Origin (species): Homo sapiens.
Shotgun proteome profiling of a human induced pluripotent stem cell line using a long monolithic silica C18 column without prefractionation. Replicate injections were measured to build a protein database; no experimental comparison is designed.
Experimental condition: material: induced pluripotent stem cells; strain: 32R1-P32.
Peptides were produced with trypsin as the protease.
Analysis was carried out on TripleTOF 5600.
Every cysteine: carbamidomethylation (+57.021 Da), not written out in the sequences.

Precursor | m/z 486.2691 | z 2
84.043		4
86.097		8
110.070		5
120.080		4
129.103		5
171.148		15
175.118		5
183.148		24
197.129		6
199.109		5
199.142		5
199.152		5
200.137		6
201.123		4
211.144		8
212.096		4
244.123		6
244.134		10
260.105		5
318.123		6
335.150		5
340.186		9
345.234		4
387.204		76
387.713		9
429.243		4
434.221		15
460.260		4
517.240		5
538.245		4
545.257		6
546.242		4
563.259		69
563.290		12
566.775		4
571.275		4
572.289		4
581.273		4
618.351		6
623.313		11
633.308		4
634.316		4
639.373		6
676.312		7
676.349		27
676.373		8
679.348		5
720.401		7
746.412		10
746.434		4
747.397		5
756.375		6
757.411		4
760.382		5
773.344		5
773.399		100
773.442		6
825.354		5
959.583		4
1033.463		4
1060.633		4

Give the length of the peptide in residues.
A total of 8 residues.

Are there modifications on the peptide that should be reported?
None to report.

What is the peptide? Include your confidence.
1. VVPIEVCR, 99%

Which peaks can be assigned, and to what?
m/z 773.399: y6
m/z 387.204: y6²⁺
m/z 563.259: y4
m/z 676.349: y5
m/z 183.148: int. PI-CO
m/z 171.148: a2
m/z 434.221: y3
m/z 340.186: int. PIE
m/z 211.144: int. PI
m/z 86.097: imm. L/I
m/z 318.123: y2-NH3
m/z 756.375: y6-NH3
m/z 545.257: y4-H2O
m/z 197.129: int. VP
m/z 335.150: y2
m/z 199.142: b2
m/z 175.118: y1
m/z 260.105: int. VC
m/z 546.242: y4-NH3
m/z 84.043: imm. E-H2O

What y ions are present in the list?
y1, y2, y3, y4, y5 and y6.

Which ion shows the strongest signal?
m/z 773.399 is assigned as y6, that is, the last 6 residues (PIEVCR), charge 1+.

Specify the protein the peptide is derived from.
Zinc finger protein 462 (ZNF462, Q96JM2), residues 2281 to 2288.